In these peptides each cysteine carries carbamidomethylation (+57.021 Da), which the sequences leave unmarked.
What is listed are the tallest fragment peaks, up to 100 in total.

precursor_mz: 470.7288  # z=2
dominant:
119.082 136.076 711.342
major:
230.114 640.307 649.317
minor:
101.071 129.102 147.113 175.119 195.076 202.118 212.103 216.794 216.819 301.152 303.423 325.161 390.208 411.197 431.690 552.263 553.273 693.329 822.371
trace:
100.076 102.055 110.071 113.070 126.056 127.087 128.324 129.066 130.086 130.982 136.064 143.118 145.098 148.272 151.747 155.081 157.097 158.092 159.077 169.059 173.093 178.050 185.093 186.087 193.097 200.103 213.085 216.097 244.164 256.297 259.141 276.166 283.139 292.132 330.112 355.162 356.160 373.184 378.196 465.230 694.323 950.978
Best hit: TQASYNTR
Probability correct: 99%
Modifications: none
Chemical formula: C38H61N13O15
Monoisotopic mass: 939.4410 Da
Matched intensity: 57%
Bonds covered: 6 of 7
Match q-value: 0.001
Measured neutral mass: 939.443 Da
Termini: one end was not made by the enzyme
Residues the ladder does not order: T1-Q2
Labelled peaks: 101.07 -> Q immonium; 136.08 -> Y immonium; 158.09 -> y1-NH3; 159.08 -> int(AS); 175.12 -> y1; 200.10 -> int(QA); 202.12 -> a2; 212.10 -> b2-H2O; 213.09 -> b2-NH3; 216.10 -> int(NT); 230.11 -> b2; 259.14 -> y2-NH3; 276.17 -> y2; 283.14 -> b3-H2O; 301.15 -> b3; 373.18 -> y3-NH3; 390.21 -> y3; 411.20 -> y7-H2O^2; 553.27 -> y4; 640.31 -> y5; 693.33 -> y6-H2O; 694.32 -> y6-NH3; 711.34 -> y6; 822.37 -> y7-NH3

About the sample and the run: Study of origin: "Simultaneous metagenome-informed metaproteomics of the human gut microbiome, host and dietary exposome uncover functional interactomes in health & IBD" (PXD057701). Species listed for the study: Homo sapiens and Mus musculus. Proteins were proteolysed with trypsin. Which fragmentation method? HCD.